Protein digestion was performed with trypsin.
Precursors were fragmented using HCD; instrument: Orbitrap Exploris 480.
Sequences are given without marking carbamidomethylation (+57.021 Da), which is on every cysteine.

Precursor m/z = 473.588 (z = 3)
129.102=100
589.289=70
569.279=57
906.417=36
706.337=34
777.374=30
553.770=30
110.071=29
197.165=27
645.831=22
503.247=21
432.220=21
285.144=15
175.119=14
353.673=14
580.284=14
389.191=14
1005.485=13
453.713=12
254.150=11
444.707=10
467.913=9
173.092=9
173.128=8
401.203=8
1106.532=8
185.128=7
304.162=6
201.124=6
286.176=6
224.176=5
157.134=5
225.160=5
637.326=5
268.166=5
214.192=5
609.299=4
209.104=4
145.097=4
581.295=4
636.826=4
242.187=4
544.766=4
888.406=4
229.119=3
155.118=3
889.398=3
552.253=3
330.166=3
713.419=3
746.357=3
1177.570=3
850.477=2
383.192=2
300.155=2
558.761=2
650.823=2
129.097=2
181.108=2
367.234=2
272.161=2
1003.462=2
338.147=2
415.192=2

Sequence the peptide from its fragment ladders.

Neutral precursor mass: 1417.742 Da, from m/z 473.588 at charge 3+.

y series, reading in from the C-terminus, initial value water plus a proton (19.018):
y1 175.119: +156.101 = R
y2 304.162: +129.043 = E
y3 432.220: +128.058 = Q
y4 569.279: +137.059 = H
y5 706.337: +137.058 = H
y6 777.374: +71.037 = A
y7 906.417: +129.043 = E
y8 1005.485: +99.068 = V
y9 1106.532: +101.047 = T
y10 1177.570: +71.038 = A
Interval from the last y ion to the full peptide (MH+): 241.18 = a gap (could be K + L/I, in either order)

Take a proton (1.007) as the start and read the b series from the N-terminus:
b2 242.187: +241.180 = a gap (could be K + L/I, in either order)
b(n) 713.419: +471.232 = residues not identified by this step
b(n) 850.477: +137.058 = H

Result: <241.180>ATVEAHHQER, incomplete where a mass is shown.

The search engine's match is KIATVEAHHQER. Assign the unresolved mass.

KI accounts for the 241.180 gap (calc. 241.179).
The whole peptide comes to 1417.743 Da, against 1417.742 measured.

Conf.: high
Identified fragments: Imm-H at 110.071; int AT-CO at 145.097; int IA-CO at 157.134; int AT at 173.092; int TV-CO at 173.128; y1 at 175.119; int AH-CO at 181.108; int IA at 185.128; int TV at 201.124; int AH at 209.104; a2 at 214.192; b2-H2O at 224.176; b2-NH3 at 225.160; int VE at 229.119; b2 at 242.187; int ATV-H2O at 254.150; int IAT-H2O at 268.166; int ATV at 272.161; y4(2+) at 285.144; int IAT at 286.176; int VEA at 300.155; y2 at 304.162; int TVE at 330.166; int EAH at 338.147; y5(2+) at 353.673; y6(2+) at 389.191; int ATVE at 401.203; y3-NH3 at 415.192; y3 at 432.220; y7-H2O(2+) at 444.707; y7(2+) at 453.713; p-NH3(3+) at 467.913; y8(2+) at 503.247; y9-H2O(2+) at 544.766; y4-NH3 at 552.253; y9(2+) at 553.770; y4 at 569.279; y10-H2O(2+) at 580.284; y10(2+) at 589.289; y11-H2O(2+) at 636.826; y11-H2O(2+) M+1 at 637.326; y11(2+) at 645.831; y5 at 706.337; b7 at 713.419; y6 at 777.374; b8 at 850.477; y7-H2O at 888.406; y7-NH3 at 889.398; y7 at 906.417; y8 at 1005.485; y9 at 1106.532; y10 at 1177.570